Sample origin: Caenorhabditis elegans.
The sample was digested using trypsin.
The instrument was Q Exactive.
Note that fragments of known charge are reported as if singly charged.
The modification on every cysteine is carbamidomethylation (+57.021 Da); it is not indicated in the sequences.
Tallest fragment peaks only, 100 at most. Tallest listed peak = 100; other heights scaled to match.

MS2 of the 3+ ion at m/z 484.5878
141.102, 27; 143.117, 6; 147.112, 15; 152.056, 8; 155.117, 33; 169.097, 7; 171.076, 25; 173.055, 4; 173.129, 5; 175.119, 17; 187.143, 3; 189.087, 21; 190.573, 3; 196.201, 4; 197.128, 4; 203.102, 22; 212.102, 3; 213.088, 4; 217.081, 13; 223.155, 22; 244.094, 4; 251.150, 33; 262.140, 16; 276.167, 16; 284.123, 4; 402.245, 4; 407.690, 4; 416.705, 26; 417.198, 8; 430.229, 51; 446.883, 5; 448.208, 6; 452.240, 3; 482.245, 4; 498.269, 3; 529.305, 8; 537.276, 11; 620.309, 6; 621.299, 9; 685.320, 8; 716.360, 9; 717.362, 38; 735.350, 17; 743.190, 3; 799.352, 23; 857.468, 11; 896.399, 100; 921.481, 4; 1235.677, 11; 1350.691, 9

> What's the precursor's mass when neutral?
Multiplying (m/z − 1.00728) by 3 gives a neutral mass of 1450.742 Da.

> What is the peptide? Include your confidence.
TDGALHTVQVPADK (prob. 0.99)

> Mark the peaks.
430.23 y4; 189.09 a2; 262.14 y2; 147.11 y1; 217.08 b2; 1235.68 y12; 857.47 y8; 1350.69 y13; 529.31 y5; 284.12 int PAD; 244.09 int DGA

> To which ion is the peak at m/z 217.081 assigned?
The ion observed at m/z 217.081 is b2. It represents the first 2 residues (TD), charge 1+.

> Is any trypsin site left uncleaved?
None.

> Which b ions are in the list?
b2.